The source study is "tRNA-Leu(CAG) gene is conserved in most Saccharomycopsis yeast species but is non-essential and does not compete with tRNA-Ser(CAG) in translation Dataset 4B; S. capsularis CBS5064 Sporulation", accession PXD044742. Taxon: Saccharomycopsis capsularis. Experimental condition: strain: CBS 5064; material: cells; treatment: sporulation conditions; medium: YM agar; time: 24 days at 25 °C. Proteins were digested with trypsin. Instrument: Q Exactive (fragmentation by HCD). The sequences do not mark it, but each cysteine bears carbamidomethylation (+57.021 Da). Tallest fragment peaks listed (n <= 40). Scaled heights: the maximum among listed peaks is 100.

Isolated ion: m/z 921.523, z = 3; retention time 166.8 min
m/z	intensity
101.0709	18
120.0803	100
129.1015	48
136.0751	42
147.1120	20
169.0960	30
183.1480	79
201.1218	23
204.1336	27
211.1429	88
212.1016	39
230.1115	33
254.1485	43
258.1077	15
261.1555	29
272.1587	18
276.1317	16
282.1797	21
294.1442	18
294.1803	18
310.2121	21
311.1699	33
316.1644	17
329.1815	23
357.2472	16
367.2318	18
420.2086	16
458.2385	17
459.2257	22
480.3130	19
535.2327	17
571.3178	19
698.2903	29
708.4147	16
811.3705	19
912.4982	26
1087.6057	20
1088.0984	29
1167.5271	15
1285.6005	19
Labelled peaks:
101.07,a1
120.08,imm F
129.10,y1-H2O
147.11,y1
212.10,b2-H2O
230.11,b2
261.16,y2
310.21,int(PLV)
311.17,b3-H2O
329.18,b3
367.23,int(PLVG)
458.24,b4-H2O
459.23,b4-NH3
480.31,int(PLVGL)
571.32,b5-H2O
912.50,y9
1087.61,y21^2+
1088.10,y21^2+ isotope
Possible sequences:
#1 QTVFLPLVGLVEPSELKPGDIIGVNK	60%
#2 another sequence or form	40%
Neutral mass: 2761.547 Da